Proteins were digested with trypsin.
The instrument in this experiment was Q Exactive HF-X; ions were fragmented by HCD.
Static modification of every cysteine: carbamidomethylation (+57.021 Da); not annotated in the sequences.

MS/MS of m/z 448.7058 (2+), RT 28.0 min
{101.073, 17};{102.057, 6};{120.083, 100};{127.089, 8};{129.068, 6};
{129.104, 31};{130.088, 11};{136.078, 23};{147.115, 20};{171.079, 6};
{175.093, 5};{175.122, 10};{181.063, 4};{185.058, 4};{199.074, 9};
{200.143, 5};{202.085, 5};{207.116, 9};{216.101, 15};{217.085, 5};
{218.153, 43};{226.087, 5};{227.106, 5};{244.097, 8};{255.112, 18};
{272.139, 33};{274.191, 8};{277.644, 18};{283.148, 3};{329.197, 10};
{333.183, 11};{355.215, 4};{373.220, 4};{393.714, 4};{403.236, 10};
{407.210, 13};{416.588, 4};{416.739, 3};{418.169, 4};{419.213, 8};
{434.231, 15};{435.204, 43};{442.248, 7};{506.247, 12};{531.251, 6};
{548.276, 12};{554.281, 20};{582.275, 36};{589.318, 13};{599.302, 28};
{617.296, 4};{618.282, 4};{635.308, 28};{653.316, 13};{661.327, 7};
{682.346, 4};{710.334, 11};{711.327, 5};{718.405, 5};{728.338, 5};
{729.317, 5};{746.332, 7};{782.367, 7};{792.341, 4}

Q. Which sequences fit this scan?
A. NEFSPM(ox)R
ID confidence: 0.95

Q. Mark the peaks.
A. 102.057: imm E | 120.083: imm F | 175.122: y1 | 216.101: a2 | 226.087: b2-H2O | 244.097: b2 | 355.215: y3-CH4SO | 419.213: y3 | 442.248: y4-CH4SO | 506.247: y4 | 589.318: y5-CH4SO | 635.308: y5-H2O | 653.316: y5 | 782.367: y6
Probable second peptide in the scan: DRYFQSNTDAK, 3+, precursor 448.88. Ions: 147.115: y1 | 218.153: y2 | 272.139: b2 | 333.183: y3 | 434.231: y4 | 435.204: b3 | 548.276: y5 | 582.275: b4 | 710.334: b5